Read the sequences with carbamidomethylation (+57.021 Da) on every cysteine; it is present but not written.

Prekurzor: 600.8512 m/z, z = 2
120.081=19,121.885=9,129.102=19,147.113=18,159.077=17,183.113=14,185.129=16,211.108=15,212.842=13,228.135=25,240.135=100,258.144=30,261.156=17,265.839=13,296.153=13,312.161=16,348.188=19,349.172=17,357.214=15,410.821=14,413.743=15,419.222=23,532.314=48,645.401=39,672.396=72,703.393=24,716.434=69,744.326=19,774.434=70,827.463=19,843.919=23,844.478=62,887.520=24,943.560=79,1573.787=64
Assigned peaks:
147.113 y1 +K
261.156 y2 +N
348.188 y3 +S
419.222 y4 +A
532.314 y5 +L
645.401 y6 +I
716.434 y7 +A
844.478 y8 +Q
943.560 y9 +V
159.077 b2 +AS
258.144 b3 +V
357.214 b4 +V
129.102 y1-H2O
827.463 y8-NH3
413.743 y8-H2O^2+
240.135 b3-H2O
185.129 internal AI
228.135 internal VQ
Suggested sequence: ASVVQAILASNK (firm, 99%)
Formula: C52H93N15O17
Precursor mass error: +0.4 ppm
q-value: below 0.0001
Measured neutral mass: 1199.688 Da

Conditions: Species listed for the study: Spodoptera frugiperda and Trichoplusia ni. Sample details: strain: High Five; material: cells; extract: tryptic peptides, high pH reversed-phase prefractionated; method: MaxQuant Andromeda peak list, HCD FTMS. The proteins had been digested by trypsin. Fragment peaks have been charge-reduced to 1+ wherever their charge could be determined.